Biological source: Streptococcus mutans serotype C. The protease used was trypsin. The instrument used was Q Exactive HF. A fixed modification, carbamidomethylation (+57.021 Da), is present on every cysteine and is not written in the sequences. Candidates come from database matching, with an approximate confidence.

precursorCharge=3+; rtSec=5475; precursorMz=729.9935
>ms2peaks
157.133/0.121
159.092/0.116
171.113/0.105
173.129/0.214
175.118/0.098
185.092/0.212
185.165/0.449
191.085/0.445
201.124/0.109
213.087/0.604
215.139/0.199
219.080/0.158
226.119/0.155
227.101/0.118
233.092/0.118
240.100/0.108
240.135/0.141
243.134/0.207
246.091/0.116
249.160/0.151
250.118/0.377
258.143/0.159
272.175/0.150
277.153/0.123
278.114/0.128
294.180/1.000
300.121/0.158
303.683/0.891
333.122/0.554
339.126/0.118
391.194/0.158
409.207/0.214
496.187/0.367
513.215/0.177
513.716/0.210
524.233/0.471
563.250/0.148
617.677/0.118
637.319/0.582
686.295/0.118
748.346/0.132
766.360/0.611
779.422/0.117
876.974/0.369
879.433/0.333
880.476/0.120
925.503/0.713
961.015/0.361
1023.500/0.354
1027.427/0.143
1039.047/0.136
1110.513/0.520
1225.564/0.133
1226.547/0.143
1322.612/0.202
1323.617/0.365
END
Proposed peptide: SMNYLEQPDSGSIEIDDFK
How sure: 0.99
Modifications: none | Theoretical neutral mass: 2186.9678 Da | Error: -4.2 ppm | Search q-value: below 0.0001 | Measured neutral mass: 2186.959 Da
Ions assigned: y2 = 294.180, y3 = 409.207, y4 = 524.233, y5 = 637.319, y6 = 766.360, y7 = 879.433, y9 = 1023.500, y11 = 1225.564, y12 = 1322.612, b2 = 219.080, b3 = 333.122, b4 = 496.187, y2-NH3 = 277.153, y3-H2O = 391.194, y6-H2O = 748.346, a2 = 191.085, int SI-CO = 173.129, int PD-CO = 185.092, int SI = 201.124, int PD = 213.087, int LE-CO = 215.139, int QP = 226.119, int GSI-H2O = 240.135, int LE = 243.134, int MN = 246.091, int NY-CO = 250.118, int GSI = 258.143, int NY = 278.114, int PDS = 300.121